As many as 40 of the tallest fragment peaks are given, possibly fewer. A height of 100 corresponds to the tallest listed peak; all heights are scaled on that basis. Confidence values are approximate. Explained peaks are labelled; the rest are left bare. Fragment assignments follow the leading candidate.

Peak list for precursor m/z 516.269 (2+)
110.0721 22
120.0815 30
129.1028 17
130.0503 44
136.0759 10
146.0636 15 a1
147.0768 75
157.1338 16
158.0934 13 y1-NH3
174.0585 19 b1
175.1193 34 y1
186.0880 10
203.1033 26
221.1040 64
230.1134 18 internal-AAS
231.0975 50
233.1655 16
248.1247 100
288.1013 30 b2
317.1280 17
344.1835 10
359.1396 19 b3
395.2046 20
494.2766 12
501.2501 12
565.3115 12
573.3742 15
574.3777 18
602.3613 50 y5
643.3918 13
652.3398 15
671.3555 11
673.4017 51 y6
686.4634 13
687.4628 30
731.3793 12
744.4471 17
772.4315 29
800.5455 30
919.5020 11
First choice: [+42.0106]-MNAASLVQR, probability 99%
PTMs: acetylation on the N-terminus
Formula: C42H74N14O14S
Cleavages seen: 5 of 8
Organism: Danio rerio
Stretches of unproven order: S5-Q8

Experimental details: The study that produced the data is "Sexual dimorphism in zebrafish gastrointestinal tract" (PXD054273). Derived from Danio rerio. Conditions of this sample: material: gastrointestinal tract. Enzyme used for proteolysis: trypsin. Instrument: Q Exactive HF, HCD.